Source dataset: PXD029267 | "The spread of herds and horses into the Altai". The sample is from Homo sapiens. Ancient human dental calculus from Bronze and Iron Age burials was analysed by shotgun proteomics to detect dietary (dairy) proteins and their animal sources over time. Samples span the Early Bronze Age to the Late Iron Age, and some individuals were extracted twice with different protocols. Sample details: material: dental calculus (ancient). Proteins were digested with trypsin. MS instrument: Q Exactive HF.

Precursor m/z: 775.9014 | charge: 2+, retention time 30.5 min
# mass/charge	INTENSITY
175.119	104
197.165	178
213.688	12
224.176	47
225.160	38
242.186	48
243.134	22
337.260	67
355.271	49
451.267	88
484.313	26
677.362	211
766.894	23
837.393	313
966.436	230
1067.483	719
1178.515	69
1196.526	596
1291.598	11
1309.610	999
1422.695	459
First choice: KILEENM[+15.9949]KLEC[+57.0215]K - 90%
Elemental formula: C65H115N17O22S2; Monoisotopic mass: 1549.7844 Da; Error: +2.5 ppm; Explained intensity: 79%; Backbone bonds with an ion: 5 of 11
Ion assignments: y10 at 1309.610, y8 at 1067.483, y9 at 1196.526, y11 at 1422.695, y5 at 677.362, y9-H2O at 1178.515, b3-H2O at 337.260, b3 at 355.271, b2 at 242.186, b2-H2O at 224.176, b2-NH3 at 225.160, b4 at 484.313, parent-H2O++ at 766.894, internal LE at 243.134, y10-H2O at 1291.598